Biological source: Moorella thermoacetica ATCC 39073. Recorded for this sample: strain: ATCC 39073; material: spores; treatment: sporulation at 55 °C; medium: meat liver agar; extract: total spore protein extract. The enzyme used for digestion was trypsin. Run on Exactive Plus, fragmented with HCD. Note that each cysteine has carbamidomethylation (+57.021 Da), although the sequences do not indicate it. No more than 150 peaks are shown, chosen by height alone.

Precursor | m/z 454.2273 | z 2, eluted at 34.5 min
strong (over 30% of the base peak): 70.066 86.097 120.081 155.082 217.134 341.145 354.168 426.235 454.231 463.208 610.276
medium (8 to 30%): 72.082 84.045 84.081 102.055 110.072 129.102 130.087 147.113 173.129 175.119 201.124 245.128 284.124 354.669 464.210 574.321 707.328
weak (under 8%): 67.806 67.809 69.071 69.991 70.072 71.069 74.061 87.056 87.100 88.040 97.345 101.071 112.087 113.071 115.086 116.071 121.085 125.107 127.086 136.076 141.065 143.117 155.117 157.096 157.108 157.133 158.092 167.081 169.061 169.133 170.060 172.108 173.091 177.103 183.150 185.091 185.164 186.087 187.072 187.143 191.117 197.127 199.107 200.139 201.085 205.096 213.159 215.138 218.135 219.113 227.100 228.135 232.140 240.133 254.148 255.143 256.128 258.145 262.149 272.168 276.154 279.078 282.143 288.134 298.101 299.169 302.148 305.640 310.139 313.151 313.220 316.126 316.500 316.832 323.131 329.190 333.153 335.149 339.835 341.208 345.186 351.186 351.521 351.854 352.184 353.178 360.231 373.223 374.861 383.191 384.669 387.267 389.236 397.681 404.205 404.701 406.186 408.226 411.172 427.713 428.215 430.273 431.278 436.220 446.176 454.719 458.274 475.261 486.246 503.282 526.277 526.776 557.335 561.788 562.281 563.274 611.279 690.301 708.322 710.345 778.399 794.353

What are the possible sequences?
LSPFGACR
ID confidence: 0.99

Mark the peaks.
  70.07 immonium P
  86.10 immonium L/I
  120.08 immonium F
  354.17 y6++
  463.21 y4
  610.28 y5
  217.13 int. PF-CO
  707.33 y6
  175.12 y1
  173.13 a2
  201.12 b2
  354.67 y6++ isotope
  245.13 int. PF
  464.21 y4 isotope
  177.10 int. FG-CO
  611.28 y5 isotope
  121.09 immonium F isotope
  71.07 immonium P isotope
  112.09 immonium R-NH3
  158.09 y1-NH3
  185.09 int. SP
  305.64 y5++
  87.10 immonium L/I isotope
  167.08 int. SP-H2O
  218.14 int. PF-CO isotope
  302.15 int. PFG
  397.68 y7++
  157.10 int. SP-CO
  157.11 y1-H2O
  335.15 y2
  406.19 y3
  690.30 y6-NH3
  205.10 int. FG

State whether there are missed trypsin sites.
It has none.

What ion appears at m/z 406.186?
The signal at m/z 406.186 corresponds to y3, namely the last 3 residues (ACR), charge 1+.

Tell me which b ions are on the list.
b2.

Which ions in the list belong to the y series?
y1, y2, y3, y4, y5, y6 and y7.